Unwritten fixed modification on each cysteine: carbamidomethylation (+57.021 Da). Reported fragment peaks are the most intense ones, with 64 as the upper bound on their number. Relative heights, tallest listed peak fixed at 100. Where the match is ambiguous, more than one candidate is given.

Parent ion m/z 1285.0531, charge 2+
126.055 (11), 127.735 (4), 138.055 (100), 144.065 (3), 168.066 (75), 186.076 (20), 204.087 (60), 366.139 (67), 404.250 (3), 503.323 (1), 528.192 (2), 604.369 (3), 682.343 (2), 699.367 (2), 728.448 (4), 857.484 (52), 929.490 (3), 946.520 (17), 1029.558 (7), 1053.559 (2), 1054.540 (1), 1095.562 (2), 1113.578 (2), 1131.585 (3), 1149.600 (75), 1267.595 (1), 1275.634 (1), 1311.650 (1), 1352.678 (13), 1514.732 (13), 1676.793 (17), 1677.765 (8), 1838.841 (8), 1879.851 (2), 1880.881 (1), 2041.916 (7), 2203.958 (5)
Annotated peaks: 404.250 is y4, 503.323 is y5, 604.369 is y6, 699.367 is b7, 682.343 is b7-NH3, 138.055 is ox HexNAc fragment, 144.065 is ox HexNAc fragment, 168.066 is ox HexNAc-2H2O, 186.076 is ox HexNAc-H2O, 204.087 is ox HexNAc, 366.139 is ox HexHexNAc, 528.192 is ox Hex2HexNAc, 946.520 is Y0, 1149.600 is Y1, 1352.678 is Y2, 1514.732 is Y3, 1676.793 is Y4, 1838.841 is Y5
Proposed peptide: LN(HexNAc4Hex5)DTVGVTK (90%)
PTMs: an N-glycan of composition HexNAc4Hex5 on N2
Chemical formula: C102H173N15O60
Mass error: -1.2 ppm
Explained intensity: 81%
Backbone bonds with an ion: 4 of 8
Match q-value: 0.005
Taxon: Homo sapiens
Order not fixed by the main ion series: L1-D3, G6-V7, T8-K9

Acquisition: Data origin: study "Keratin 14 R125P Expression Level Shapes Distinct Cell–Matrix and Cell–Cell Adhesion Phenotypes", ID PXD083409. Sample from Homo sapiens. Recorded for this sample: material: integrin adhesion complexes from keratinocytes; time: 72 h culture; extract: DTBP-crosslinked integrin adhesion complex isolation, in-gel trypsin digestion. For digestion, trypsin was used. These spectra were measured on Q Exactive HF.